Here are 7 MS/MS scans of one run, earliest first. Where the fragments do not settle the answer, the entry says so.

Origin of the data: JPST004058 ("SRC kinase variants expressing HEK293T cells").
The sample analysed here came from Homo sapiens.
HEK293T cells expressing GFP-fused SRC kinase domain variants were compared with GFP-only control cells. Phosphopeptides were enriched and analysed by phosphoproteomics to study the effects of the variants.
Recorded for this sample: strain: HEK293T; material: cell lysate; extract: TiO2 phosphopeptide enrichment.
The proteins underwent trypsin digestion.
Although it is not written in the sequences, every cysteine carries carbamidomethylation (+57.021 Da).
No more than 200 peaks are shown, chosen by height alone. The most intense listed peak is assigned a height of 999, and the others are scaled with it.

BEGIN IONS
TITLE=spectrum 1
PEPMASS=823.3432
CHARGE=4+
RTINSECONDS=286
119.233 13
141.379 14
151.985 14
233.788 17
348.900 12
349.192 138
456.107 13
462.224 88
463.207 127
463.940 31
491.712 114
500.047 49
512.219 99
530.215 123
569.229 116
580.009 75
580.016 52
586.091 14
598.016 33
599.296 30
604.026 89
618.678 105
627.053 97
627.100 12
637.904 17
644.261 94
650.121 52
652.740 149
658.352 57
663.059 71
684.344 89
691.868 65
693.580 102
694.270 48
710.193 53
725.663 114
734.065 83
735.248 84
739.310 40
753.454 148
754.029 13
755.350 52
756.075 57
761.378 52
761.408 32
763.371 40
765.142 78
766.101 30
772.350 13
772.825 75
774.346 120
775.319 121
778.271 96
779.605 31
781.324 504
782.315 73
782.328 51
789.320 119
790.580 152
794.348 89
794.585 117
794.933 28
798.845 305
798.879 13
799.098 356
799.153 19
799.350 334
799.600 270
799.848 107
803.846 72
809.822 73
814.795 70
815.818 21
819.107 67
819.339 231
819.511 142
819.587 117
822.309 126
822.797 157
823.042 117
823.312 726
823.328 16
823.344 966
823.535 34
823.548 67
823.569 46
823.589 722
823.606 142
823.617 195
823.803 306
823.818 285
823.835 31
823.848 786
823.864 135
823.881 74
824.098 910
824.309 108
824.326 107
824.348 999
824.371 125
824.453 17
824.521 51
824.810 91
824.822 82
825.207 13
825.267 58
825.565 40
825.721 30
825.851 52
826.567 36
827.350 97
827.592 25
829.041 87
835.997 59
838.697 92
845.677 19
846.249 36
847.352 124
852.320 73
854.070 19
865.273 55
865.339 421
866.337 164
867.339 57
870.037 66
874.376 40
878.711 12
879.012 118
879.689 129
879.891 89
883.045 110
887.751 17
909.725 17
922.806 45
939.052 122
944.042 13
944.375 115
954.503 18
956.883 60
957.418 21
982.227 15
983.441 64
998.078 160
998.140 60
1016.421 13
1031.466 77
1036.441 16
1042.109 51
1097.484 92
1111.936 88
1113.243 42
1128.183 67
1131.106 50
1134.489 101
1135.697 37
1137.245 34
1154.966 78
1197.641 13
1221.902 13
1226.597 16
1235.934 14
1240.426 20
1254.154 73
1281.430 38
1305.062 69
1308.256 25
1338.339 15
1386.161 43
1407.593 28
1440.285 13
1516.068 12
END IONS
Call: DGQGTAGGHGS[Phospho]GGGQRPGGGHGSGGGQGPGDGHGSGGGK
Assignment confidence: toss-up
Alternative assignments: none
Annotated peaks: 462.224 y6, 599.296 y7, 463.207 y11++, 491.712 y12++, 883.045 y31+++, 794.585 y38++++, 530.215 b6, 644.261 b8, 781.324 b9, 652.740 b15++, 1154.966 b27++, 789.320 b28+++, 879.012 b31+++, 1407.593 y18-H2O, 772.825 y19-H2O++, 512.219 b6-H2O, 569.229 b7-H2O, 1134.489 b28-H3PO4++, 798.845 parent-H3PO4++++, 823.344 parent++++, 782.328 b9 M+1, 799.098 parent-H3PO4++++ M+1, 799.350 parent-H3PO4++++ M+2, 799.600 parent-H3PO4++++ M+3

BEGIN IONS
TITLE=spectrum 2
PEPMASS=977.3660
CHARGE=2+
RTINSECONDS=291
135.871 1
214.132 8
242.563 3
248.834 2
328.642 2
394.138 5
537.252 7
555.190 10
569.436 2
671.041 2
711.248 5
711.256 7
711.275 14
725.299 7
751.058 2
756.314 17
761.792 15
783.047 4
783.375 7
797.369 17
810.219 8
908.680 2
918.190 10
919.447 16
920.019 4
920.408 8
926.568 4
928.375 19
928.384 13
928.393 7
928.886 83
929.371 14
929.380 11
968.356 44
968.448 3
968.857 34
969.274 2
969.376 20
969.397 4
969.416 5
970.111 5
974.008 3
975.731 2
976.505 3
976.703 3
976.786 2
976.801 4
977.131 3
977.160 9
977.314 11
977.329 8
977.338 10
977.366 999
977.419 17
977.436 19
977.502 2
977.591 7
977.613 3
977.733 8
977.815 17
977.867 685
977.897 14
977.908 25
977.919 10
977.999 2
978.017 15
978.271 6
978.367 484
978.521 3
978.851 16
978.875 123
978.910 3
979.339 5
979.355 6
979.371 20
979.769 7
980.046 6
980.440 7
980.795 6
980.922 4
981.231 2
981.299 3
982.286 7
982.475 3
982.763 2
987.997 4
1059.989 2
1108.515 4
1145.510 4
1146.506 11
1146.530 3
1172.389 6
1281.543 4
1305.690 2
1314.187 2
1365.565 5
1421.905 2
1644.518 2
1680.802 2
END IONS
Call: RGS[Phospho]SSSS[Phospho]PEHSASSDSTK
Assignment confidence: long shot
Alternative assignments: RGSSS[Phospho]SS[Phospho]PEHSASSDSTK - long shot; RGSS[Phospho]SSS[Phospho]PEHSASSDSTK - long shot; RGSSSS[Phospho]S[Phospho]PEHSASSDSTK - long shot
Annotated peaks (first sequence): 537.252 y5, 1145.510 y11, 214.132 b2, 555.190 b5, 1172.389 b10, 711.248 b7-H3PO4, 928.375 parent-H3PO4++, 968.356 parent-H2O++, 977.366 parent++, 968.857 parent-H2O++ M+1

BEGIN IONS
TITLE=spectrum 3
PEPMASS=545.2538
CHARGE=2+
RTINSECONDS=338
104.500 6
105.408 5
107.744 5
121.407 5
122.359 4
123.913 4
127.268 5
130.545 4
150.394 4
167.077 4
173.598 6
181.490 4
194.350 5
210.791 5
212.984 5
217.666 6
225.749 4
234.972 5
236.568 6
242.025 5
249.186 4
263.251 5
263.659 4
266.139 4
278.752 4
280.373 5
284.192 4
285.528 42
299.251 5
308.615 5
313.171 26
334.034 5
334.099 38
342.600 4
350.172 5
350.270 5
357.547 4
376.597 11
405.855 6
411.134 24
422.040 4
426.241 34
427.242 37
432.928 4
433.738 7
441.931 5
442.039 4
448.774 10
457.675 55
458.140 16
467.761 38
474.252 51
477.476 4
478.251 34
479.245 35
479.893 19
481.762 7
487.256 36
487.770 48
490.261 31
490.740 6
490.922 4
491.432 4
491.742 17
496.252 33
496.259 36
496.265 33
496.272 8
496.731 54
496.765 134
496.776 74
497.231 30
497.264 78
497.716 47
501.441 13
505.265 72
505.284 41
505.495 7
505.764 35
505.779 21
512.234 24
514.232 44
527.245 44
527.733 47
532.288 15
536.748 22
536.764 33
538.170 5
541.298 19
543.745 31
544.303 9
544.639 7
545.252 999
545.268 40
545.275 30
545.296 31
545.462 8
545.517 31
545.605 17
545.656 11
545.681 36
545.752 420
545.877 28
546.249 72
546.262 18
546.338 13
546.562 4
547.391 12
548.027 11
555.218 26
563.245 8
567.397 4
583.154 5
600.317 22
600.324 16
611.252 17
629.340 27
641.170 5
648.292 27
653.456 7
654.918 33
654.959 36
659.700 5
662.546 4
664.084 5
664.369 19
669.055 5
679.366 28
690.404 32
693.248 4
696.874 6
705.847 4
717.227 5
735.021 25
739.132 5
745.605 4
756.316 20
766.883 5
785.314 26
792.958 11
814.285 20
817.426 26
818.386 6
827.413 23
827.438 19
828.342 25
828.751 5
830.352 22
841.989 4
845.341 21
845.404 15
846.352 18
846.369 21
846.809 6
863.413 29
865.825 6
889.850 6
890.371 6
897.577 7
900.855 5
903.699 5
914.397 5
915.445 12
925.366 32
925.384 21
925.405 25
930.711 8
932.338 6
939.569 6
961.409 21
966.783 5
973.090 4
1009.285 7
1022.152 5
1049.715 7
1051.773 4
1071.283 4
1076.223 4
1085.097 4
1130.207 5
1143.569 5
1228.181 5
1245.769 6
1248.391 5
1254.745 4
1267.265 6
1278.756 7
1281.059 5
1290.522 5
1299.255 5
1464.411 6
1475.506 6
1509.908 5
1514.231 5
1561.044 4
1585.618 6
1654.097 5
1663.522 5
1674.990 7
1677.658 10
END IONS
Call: S[Phospho]RSLSSSGTK
Assignment confidence: toss-up
Alternative assignments: SRS[Phospho]LSSSGTK - long shot
Species: Homo sapiens
Annotated peaks (first sequence): 479.245 y5, 679.366 y7, 411.134 b3, 611.252 b5, 785.314 b7, 426.241 b4-H3PO4, 845.404 b9-H3PO4, 925.384 b9-H2O, 496.265 parent-H3PO4++, 545.252 parent++

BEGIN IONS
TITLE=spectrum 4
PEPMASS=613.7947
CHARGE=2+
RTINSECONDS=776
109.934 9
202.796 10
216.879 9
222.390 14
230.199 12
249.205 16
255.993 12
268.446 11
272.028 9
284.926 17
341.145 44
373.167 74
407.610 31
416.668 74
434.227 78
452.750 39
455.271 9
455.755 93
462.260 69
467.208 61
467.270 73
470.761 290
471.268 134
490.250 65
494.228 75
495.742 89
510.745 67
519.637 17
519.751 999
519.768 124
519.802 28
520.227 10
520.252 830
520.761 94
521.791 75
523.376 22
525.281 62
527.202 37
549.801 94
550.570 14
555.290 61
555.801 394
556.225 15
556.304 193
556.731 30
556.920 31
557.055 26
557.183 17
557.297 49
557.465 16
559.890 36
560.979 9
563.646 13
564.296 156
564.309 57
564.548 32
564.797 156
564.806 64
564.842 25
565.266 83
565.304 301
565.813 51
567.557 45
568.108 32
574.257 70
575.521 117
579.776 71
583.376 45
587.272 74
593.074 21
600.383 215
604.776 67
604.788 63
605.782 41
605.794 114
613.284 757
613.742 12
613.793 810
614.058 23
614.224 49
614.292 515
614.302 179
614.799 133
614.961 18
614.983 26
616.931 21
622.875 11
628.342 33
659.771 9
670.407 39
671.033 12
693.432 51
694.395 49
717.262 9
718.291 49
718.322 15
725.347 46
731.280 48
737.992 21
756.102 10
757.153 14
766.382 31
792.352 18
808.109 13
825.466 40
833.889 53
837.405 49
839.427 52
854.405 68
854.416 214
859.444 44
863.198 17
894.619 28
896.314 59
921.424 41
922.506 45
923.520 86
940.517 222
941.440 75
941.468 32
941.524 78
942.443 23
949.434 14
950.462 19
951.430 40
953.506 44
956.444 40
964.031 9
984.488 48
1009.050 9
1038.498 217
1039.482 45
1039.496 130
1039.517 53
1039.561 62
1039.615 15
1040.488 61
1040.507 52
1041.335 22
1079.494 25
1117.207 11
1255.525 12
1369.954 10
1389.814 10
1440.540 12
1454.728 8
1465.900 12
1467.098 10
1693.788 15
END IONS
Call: STPSSS[Phospho]PSLRK
Assignment confidence: likely
Alternative assignments: STPSS[Phospho]SPSLRK - long shot
Species: Homo sapiens
Annotated peaks (first sequence): 600.383 y5, 854.416 y7, 941.440 y8, 1038.498 y9, 519.751 y9++, 373.167 b4, 940.517 y9-H3PO4, 470.761 y9-H3PO4++, 510.745 y9-H2O++, 564.806 parent-H3PO4++, 604.788 parent-H2O++, 613.793 parent++, 614.292 parent++ M+1, 614.799 parent++ M+2, 941.524 y9-H3PO4 M+1, 942.443 y8 M+1, 1039.496 y9 M+1

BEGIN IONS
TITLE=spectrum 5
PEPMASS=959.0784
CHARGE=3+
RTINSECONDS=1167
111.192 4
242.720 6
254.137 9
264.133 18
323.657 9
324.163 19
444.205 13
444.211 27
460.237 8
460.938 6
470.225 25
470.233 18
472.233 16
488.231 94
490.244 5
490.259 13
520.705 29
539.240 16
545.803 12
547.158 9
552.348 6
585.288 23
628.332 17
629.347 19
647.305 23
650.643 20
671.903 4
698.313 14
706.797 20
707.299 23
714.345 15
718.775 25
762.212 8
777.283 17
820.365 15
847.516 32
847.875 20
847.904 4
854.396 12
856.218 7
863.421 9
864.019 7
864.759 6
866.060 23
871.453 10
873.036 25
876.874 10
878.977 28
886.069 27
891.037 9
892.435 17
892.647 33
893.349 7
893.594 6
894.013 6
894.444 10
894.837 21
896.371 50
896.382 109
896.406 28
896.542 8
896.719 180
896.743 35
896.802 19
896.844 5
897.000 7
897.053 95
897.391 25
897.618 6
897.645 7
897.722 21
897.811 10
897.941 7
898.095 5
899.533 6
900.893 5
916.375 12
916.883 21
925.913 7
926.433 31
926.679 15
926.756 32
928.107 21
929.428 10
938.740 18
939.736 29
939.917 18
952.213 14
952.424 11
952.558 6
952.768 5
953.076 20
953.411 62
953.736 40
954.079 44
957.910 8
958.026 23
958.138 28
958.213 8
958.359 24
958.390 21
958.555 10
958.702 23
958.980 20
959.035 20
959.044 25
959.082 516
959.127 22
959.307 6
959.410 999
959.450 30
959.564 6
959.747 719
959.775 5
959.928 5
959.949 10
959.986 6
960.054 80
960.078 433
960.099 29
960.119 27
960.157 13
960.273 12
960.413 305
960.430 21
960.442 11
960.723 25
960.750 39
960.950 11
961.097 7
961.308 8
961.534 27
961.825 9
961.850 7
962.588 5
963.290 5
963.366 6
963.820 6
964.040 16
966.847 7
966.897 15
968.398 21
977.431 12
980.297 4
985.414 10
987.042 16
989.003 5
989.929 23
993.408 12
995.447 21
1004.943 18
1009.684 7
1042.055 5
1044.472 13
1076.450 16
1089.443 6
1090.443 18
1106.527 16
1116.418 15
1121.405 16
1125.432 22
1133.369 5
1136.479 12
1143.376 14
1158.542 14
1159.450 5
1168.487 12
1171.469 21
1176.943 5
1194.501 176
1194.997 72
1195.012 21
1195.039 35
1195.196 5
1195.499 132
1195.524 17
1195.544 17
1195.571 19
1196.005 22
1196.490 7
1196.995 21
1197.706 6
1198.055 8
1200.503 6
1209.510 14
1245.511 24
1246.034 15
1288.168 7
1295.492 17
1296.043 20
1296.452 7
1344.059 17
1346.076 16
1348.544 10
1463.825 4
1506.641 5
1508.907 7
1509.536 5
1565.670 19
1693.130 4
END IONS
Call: TSPTTPEASATNSPCTS[Phospho]KPAT[Phospho]PAPSEK
Assignment confidence: toss-up
Alternative assignments: TSPTTPEASATNS[Phospho]PCTSKPAT[Phospho]PAPSEK - long shot; TSPTTPEASATNSPCT[Phospho]SKPAT[Phospho]PAPSEK - long shot
Annotated peaks (first sequence): 460.237 y4, 628.332 y6, 977.431 y9, 916.375 y16++, 966.897 y17++, 1194.501 y22++, 1344.059 y25++, 896.382 y25+++, 488.231 b5, 585.288 b6, 1044.472 b11, 1158.542 b12, 993.408 y18-H2O++, 470.225 b5-H2O, 854.396 b9-H2O, 900.893 b18-H3PO4++, 926.433 parent-H3PO4+++, 953.076 parent-H2O+++, 953.411 parent-NH3+++, 959.082 parent+++, 896.719 y25+++ M+1, 916.883 y16++ M+1, 959.410 parent+++ M+1, 959.747 parent+++ M+2, 1194.997 y22++ M+1, 1195.012 y22++ M+1

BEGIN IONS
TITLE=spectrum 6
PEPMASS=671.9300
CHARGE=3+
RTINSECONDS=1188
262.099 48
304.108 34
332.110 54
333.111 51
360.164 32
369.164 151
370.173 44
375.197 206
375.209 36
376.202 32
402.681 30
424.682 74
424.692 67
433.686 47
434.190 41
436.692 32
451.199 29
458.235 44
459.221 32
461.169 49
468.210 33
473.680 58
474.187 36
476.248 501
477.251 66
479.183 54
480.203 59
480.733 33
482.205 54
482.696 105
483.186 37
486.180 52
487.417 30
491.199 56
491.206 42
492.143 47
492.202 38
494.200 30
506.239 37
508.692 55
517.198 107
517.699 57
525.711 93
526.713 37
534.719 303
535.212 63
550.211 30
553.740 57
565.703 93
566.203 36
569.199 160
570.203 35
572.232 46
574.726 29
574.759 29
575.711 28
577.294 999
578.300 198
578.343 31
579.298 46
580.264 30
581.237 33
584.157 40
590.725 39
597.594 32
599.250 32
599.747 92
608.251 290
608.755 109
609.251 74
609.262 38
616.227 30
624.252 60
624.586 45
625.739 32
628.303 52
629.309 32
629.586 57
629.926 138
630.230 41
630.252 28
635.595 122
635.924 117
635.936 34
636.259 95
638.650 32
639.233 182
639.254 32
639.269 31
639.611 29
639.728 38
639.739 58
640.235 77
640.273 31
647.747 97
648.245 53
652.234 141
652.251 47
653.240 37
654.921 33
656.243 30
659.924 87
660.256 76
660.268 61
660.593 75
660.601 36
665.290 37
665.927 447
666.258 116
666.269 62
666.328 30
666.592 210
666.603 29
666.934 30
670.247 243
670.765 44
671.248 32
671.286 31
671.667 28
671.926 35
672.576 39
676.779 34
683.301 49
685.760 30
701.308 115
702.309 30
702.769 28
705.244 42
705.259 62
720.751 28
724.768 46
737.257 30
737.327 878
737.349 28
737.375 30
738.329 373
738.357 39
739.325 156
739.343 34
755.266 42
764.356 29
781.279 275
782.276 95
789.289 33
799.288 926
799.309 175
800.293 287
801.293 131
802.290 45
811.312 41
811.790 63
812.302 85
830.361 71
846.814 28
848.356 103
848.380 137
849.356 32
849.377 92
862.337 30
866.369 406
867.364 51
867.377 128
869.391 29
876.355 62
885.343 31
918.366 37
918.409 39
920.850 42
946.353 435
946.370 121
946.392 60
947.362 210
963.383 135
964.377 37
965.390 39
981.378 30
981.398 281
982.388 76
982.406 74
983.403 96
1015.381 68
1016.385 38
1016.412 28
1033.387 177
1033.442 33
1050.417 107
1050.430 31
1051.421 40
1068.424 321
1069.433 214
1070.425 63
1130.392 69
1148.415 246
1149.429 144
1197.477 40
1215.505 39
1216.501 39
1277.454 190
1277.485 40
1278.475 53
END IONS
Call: KS[Phospho]SADTEFSDECTTAER
Assignment confidence: toss-up
Alternative assignments: KSS[Phospho]ADTEFSDECTTAER - toss-up
Species: Homo sapiens
Annotated peaks (first sequence): 375.197 y3, 476.248 y4, 577.294 y5, 737.327 y6, 369.164 y6++, 866.369 y7, 433.686 y7++, 981.398 y8, 491.199 y8++, 1068.424 y9, 534.719 y9++, 1215.505 y10, 608.251 y10++, 569.199 b5, 670.247 b6, 799.288 b7, 946.353 b8, 473.680 b8++, 1033.387 b9, 517.198 b9++, 1148.415 b10, 1277.454 b11, 639.233 b11++, 458.235 y4-H2O, 459.221 y4-NH3, 360.164 y6-H2O++, 848.356 y7-H2O, 424.682 y7-H2O++, 963.383 y8-H2O, 482.205 y8-H2O++, 482.696 y8-NH3++, 1050.417 y9-H2O, 525.711 y9-H2O++, 1197.477 y10-H2O, 599.250 y10-H2O++, 599.747 y10-NH3++, 652.234 b6-H2O, 701.308 b7-H3PO4, 781.279 b7-H2O, 848.380 b8-H3PO4, 424.692 b8-H3PO4++, 1015.381 b9-H2O, 468.210 b9-H3PO4++, 508.692 b9-NH3++, 1050.430 b10-H3PO4, 1130.392 b10-H2O, 565.703 b10-H2O++, 630.230 b11-H2O++, 811.790 b14-NH3++, 846.814 b15-H2O++, 918.366 a8, 639.269 parent-H3PO4+++, 665.927 parent-H2O+++, 671.926 parent+++, 332.110 int(SDE), 492.143 int(SDEC), 376.202 y3 M+1, 434.190 y7++ M+1, 477.251 y4 M+1, 517.699 b9++ M+1, 566.203 b10-H2O++ M+1, 570.203 b5 M+1, 578.300 y5 M+1, 579.298 y5 M+2, 608.755 y10++ M+1, 609.251 y10++ M+2, 609.262 y10++ M+2, 653.240 b6-H2O M+1, 666.258 parent-H2O+++ M+1, 666.592 parent-H2O+++ M+2, 671.248 b6 M+1, 702.309 b7-H3PO4 M+1, 738.329 y6 M+1, 782.276 b7-H2O M+1, 800.293 b7 M+1, 801.293 b7 M+2, 802.290 b7 M+3, 849.356 y7-H2O M+1, 849.377 b8-H3PO4 M+1, 867.377 y7 M+1, 947.362 b8 M+1, 982.406 y8 M+1, 1016.385 b9-H2O M+1, 1051.421 y9-H2O M+1, 1069.433 y9 M+1, 1149.429 b10 M+1, 1216.501 y10 M+1

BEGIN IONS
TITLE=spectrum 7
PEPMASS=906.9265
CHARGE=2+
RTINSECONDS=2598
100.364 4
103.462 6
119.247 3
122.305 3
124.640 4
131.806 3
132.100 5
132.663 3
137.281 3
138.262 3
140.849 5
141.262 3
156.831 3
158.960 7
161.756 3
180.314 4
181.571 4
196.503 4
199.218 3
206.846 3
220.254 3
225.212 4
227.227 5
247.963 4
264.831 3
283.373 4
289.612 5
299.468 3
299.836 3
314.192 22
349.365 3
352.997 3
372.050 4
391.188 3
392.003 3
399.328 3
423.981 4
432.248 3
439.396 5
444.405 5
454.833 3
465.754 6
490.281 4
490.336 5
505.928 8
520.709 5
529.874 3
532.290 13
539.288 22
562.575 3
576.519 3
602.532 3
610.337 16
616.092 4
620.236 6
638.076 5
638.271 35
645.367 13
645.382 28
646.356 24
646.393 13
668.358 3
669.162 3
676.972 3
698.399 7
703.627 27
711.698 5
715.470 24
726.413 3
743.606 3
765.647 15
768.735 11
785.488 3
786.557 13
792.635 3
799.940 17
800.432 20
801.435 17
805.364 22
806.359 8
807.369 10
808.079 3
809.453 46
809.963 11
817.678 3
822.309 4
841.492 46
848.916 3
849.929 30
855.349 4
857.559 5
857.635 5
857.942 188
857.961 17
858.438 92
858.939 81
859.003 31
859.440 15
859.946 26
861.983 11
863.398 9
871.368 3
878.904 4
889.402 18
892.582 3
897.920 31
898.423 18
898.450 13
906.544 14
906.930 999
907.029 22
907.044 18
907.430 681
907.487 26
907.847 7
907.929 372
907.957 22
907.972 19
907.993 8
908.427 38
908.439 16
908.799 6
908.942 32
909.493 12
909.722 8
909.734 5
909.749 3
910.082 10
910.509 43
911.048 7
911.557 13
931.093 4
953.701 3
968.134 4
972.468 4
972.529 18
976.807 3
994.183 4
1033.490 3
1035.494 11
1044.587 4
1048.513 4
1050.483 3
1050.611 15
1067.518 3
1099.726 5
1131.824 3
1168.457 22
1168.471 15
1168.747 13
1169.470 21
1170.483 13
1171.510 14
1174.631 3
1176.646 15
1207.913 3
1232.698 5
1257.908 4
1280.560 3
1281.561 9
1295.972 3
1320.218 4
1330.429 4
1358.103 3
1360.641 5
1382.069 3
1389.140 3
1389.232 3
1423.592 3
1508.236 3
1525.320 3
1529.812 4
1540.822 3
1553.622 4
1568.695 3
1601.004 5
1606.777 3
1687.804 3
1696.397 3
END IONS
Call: RIDFIPVS[Phospho]PAPS[Phospho]PTR
Assignment confidence: toss-up
Alternative assignments: RIDFIPVS[Phospho]PAPSPT[Phospho]R - long shot
Species: Homo sapiens
Annotated peaks (first sequence): 805.364 y7, 1168.471 y10, 1281.561 y11, 532.290 b4, 645.367 b5, 841.492 b7, 539.288 y5-H3PO4, 620.236 y5-NH3, 610.337 y6-H3PO4, 910.509 b8-H3PO4, 1423.592 b12-NH3, 857.942 parent-H3PO4++, 897.920 parent-H2O++, 906.930 parent++, 858.438 parent-H3PO4++ M+1, 858.939 parent-H3PO4++ M+2, 859.440 parent-H3PO4++ M+3, 898.423 parent-H2O++ M+1, 907.430 parent++ M+1, 907.929 parent++ M+2, 1169.470 y10 M+1, 1170.483 y10 M+2